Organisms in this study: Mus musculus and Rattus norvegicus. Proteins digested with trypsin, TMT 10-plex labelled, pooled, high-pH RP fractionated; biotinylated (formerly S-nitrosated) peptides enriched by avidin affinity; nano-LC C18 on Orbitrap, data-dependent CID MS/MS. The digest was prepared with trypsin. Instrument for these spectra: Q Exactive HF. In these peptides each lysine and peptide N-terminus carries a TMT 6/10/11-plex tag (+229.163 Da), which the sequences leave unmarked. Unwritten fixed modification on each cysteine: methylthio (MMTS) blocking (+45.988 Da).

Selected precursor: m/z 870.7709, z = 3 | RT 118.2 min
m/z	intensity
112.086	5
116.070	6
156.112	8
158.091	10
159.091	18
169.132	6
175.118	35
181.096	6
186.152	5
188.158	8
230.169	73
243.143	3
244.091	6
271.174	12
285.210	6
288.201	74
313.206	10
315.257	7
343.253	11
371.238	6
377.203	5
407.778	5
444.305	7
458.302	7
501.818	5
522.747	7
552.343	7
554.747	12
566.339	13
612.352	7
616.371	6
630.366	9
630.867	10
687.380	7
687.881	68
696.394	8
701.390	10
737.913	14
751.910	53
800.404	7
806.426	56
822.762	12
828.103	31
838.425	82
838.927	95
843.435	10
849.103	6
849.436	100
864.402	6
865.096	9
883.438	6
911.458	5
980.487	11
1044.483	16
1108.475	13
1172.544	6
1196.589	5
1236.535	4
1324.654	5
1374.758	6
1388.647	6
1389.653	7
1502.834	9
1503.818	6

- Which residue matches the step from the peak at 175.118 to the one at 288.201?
  A difference of 113.083 is observed; it matches leucine or isoleucine (L/I), residue mass 113.084.

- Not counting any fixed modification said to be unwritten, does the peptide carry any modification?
  Yes - oxidation on M11 and oxidation on M16.

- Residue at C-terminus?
  Arginine (R).

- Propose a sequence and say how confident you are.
  LKNTSEQDQPM(ox)GGWEM(ox)IR (99%)

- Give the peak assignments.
  y1 +R = 175.12, y2 +I = 288.20, y7 = 864.40, y9 +PM(ox) = 1108.48, y9++ = 554.75, y10 +Q = 1236.54, b1 +L = 343.25, b3++ +KN = 407.78, b4++ +T = 458.30, b5++ +S = 501.82, b6++ +E = 566.34, b7++ +Q = 630.37, b8 +D = 1374.76, b8++ = 687.88, b9++ +Q = 751.91, y1-NH3 = 158.09, y2-NH3 = 271.17, y3-CH4SO = 371.24, y7-CH4SO = 800.40, y9-CH4SO = 1044.48, y9-CH4SO++ = 522.75, y10-CH4SO = 1172.54, a1 = 315.26, prec-CH4SO+++ = 849.44, prec-NH3+++ = 865.10, immonium R-NH3 = 112.09, immonium W = 159.09, tag ion = 230.17, b7++ 13C = 630.87

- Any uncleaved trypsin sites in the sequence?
  1, located after K2.

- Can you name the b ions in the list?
  b1, b3, b4, b5, b6, b7, b8 and b9.

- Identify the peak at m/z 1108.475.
  At m/z 1108.475 the ion is y9, which denotes the last 9 residues (PMGGWEMIR), charge 1+.

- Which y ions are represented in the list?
  y1, y2, y7, y9 and y10.